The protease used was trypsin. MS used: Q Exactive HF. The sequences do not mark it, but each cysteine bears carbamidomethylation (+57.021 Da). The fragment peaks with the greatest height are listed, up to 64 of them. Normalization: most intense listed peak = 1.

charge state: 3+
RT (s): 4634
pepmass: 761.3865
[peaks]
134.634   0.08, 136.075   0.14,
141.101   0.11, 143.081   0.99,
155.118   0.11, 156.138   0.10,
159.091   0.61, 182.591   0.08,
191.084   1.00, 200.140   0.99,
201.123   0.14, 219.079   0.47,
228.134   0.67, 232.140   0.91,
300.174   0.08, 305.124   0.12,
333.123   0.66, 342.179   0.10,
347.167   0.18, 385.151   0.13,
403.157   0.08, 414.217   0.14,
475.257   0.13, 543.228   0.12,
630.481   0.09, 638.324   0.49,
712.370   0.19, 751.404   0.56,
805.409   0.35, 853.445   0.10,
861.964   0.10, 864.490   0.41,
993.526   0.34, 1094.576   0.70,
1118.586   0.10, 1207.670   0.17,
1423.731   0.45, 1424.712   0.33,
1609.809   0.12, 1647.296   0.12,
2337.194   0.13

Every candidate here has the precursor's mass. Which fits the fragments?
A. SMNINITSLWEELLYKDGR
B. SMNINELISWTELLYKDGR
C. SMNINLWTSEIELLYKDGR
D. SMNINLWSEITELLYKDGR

D

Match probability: 0.99
Peak assignments:
* 136.075 = imm Y
* 159.091 = imm W
* 191.084 = a2
* 200.140 = int NI-CO
* 219.079 = b2
* 228.134 = int NI
* 232.140 = y2
* 305.124 = a3
* 333.123 = b3
* 347.167 = y3
* 385.151 = int WSE-H2O
* 403.157 = int WSE
* 475.257 = y4
* 543.228 = b5-NH3
* 638.324 = y5
* 712.370 = y12²⁺
* 751.404 = y6
* 805.409 = y13²⁺
* 853.445 = y14-NH3²⁺
* 861.964 = y14²⁺
* 864.490 = y7
* 993.526 = y8
* 1094.576 = y9
* 1207.670 = y10
* 1423.731 = y12
* 1609.809 = y13